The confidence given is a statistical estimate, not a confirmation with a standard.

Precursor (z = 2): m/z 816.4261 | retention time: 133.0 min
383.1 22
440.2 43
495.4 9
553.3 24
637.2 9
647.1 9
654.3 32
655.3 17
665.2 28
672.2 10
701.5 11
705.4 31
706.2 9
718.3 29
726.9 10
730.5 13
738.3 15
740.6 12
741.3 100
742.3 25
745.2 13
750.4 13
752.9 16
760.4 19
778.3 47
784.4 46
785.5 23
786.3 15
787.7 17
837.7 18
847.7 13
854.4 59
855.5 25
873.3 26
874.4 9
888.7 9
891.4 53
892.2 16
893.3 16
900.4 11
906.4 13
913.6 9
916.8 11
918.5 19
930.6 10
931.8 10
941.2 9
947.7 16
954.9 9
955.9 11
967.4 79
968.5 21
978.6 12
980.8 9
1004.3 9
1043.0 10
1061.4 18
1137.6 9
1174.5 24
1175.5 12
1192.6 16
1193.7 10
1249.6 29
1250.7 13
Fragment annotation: {"383.1": "y3", "440.2": "y4", "553.3": "y5", "637.2": "a6", "647.1": "b6-H2O", "654.3": "y6", "655.3": "y6 isotope", "665.2": "b6", "741.3": "y7", "742.3": "y7 isotope", "760.4": "b7-H2O", "778.3": "b7", "854.4": "y8", "855.5": "y8 isotope", "891.4": "b8", "892.2": "b8 isotope", "967.4": "y9", "968.5": "y9 isotope", "1061.4": "b10-H2O", "1137.6": "y11", "1174.5": "b11-H2O", "1175.5": "b11-H2O isotope", "1192.6": "b11", "1193.7": "b11 isotope", "1249.6": "b12", "1250.7": "b12 isotope"}
Peptide matches: {"DFMTGILISTLGNIH": "almost certain, 99%"}
Modifications: none
Molecular formula: C73H118N18O22S
Precursor error: -0.8 ppm
Cleavages seen: 8 of 14
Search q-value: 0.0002
From protein: Intermembrane lipid transfer protein vps1302 (vps1302, O42926)
Protein's organism: Schizosaccharomyces pombe
Stretches of unproven order: D1-T4, G5-I6, N13-H15

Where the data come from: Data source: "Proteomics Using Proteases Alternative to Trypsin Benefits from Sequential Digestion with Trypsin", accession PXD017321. Sample source (organism): Schizosaccharomyces pombe OY26. Sample details: strain: oy26; material: whole cell lysate; extract: in-gel digest with AspN. The peptides come from proteins digested with Asp-N. Fragmentation was carried out by CID, with LTQ Orbitrap Elite as the instrument. Fragments were measured at unit resolution, so match them within 0.5 m/z.